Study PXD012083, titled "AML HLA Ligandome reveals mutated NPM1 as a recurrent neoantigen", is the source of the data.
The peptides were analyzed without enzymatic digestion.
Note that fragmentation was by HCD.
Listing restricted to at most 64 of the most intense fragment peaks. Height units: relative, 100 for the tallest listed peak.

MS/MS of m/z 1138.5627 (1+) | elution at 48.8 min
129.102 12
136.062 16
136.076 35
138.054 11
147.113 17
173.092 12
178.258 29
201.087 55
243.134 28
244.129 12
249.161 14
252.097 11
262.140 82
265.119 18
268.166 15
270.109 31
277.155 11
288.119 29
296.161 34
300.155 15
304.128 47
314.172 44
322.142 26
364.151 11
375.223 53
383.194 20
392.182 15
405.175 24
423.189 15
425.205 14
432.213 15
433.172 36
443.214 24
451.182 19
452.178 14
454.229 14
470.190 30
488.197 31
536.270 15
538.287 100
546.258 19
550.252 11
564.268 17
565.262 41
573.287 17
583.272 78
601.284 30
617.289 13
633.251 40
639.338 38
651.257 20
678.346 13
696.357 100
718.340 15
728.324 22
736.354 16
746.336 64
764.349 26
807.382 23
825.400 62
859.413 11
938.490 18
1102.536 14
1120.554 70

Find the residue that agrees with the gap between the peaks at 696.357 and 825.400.
The separation is 129.043, consistent with glutamate (E) at residue mass 129.043.

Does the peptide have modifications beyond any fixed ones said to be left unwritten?
None to report.

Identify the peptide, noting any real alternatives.
EAIEGTYIDK (confidence 99%)

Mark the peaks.
y4 at 538.287 | y6 at 696.357 | y2 at 262.140 | b6-H2O at 583.272 | prec-H2O at 1120.554 | b7-H2O at 746.336 | y7 at 825.400 | b2 at 201.087 | y3 at 375.223 | internal GTY-H2O at 304.128 | b3 at 314.172 | y5 at 639.338 | immonium Y at 136.076 | internal EGT-H2O at 270.109 | b6 at 601.284 | internal EGT at 288.119 | internal IE at 243.134 | b7 at 764.349 | internal GTY at 322.142 | b4 at 443.214 | y7-H2O at 807.382 | internal EGTY at 451.182 | y8 at 938.490 | internal TY at 265.119 | a6 at 573.287 | y1 at 147.113 | a7 at 736.354 | internal IEG at 300.155 | internal YID at 392.182 | internal YI-CO at 249.161 | y6-H2O at 678.346 | a2 at 173.092 | y2-H2O at 244.129 | y1-H2O at 129.102 | internal YI at 277.155 | b8-H2O at 859.413

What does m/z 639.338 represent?
m/z 639.338 is identified as y5, representing the last 5 residues (TYIDK), charge 1+.